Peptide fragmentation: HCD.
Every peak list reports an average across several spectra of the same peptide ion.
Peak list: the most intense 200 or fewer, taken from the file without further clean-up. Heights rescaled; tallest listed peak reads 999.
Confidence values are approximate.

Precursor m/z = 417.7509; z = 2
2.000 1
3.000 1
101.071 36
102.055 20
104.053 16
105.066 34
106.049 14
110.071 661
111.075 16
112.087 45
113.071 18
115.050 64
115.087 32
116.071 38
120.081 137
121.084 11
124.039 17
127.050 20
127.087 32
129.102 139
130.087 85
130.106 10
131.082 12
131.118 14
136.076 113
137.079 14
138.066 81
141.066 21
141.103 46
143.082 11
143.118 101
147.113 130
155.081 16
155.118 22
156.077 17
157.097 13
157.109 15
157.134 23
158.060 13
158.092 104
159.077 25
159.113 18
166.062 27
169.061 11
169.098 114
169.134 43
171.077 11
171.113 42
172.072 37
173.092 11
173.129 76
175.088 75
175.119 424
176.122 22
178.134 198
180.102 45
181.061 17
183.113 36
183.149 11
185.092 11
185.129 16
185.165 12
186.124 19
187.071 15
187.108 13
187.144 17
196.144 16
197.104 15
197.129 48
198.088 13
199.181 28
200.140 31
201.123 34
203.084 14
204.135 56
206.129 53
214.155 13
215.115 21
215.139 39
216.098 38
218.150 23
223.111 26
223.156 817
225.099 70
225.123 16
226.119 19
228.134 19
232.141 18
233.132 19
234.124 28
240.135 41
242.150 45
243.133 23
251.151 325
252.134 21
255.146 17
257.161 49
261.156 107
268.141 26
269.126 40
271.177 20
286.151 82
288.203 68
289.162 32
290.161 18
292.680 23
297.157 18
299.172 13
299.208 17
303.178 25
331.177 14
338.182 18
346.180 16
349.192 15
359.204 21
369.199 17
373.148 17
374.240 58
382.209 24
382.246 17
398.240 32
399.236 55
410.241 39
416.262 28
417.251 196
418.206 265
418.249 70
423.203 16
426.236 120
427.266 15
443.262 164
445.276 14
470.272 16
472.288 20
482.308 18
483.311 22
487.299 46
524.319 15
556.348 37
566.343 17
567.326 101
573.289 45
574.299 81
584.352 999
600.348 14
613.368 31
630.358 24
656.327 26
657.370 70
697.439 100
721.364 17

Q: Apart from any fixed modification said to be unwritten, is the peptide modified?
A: No, nothing to report.

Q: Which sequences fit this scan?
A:
* HLPALQR	confident

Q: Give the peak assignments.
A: 175.119 y1+, 303.178 y2+, 487.299 y4+, 584.352 y5+, 292.680 y5++, 697.439 y6+, 251.151 b2+, 157.109 y1-H2O+, 158.092 y1-NH3+, 286.151 y2-NH3+, 399.236 y3-NH3+, 470.272 y4-NH3+, 567.326 y5-NH3+, 223.156 a2+, 141.103 int. PA-CO, 157.134 int. AL-CO, 169.098 int. PA, 185.129 int. AL, 214.155 int. LQ-CO, 242.150 int. LQ, 410.241 int. PALQ, 101.071 immonium Q, 110.071 immonium H, 112.087 immonium R-NH3, 111.075 immonium H isotope, 176.122 y1+ isotope